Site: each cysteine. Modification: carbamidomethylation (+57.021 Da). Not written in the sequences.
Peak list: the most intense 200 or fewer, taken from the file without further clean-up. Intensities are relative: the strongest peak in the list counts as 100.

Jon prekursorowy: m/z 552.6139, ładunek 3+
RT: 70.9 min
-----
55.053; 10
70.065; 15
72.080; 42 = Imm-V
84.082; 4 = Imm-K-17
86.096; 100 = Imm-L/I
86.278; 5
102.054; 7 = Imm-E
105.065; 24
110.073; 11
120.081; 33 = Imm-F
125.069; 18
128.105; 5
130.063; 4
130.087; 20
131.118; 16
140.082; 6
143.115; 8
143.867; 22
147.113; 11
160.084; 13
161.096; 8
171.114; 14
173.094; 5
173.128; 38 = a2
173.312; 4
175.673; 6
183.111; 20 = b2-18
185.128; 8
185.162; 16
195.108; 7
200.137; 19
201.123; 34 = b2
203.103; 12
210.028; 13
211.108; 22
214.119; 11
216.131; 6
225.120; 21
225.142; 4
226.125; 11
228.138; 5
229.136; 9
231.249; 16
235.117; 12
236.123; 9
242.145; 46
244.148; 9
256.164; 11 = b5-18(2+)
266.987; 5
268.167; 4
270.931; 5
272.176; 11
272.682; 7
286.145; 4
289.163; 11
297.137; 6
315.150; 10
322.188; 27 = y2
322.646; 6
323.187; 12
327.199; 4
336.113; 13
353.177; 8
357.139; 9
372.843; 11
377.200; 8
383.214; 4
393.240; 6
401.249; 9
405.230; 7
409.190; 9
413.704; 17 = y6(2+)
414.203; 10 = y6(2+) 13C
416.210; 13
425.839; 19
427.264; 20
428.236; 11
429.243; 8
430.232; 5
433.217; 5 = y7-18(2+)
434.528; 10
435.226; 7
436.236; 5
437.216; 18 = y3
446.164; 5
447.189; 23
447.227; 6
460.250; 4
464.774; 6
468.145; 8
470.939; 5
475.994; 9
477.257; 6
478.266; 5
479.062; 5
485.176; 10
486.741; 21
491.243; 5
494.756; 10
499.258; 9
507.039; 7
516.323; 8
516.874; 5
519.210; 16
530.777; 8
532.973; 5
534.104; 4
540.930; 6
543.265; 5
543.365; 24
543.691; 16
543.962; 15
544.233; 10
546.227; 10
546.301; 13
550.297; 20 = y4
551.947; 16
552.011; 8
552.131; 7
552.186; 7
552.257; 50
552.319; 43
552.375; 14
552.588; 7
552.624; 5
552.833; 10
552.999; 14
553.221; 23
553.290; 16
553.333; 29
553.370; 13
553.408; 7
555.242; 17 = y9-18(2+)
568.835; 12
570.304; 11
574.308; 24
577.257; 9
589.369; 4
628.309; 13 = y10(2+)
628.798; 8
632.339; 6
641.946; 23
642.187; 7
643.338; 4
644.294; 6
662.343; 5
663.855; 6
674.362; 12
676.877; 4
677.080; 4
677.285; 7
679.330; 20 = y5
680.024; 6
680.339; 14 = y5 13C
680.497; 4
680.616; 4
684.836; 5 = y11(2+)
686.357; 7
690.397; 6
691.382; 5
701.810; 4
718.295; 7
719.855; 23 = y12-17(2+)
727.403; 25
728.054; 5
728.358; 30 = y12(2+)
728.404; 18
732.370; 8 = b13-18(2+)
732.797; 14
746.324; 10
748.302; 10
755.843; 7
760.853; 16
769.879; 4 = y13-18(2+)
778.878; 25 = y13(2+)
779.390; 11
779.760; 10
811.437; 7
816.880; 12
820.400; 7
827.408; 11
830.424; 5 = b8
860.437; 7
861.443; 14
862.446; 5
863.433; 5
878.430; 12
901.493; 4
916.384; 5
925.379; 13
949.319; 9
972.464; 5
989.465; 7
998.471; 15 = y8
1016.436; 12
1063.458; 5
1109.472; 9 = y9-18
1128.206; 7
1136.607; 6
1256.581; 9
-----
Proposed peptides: {"VTSIKEDGFELDFR": "99%"}
Modifications: none
Theoretical neutral mass: 1654.8203 Da
Matched intensity: 24%
Bonds covered: 10 of 13
Observed mass: 1654.820 Da

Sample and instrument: The specimen is from Haloferax mediterranei ATCC 33500. For digestion, trypsin was used. Peptides were fragmented with CID.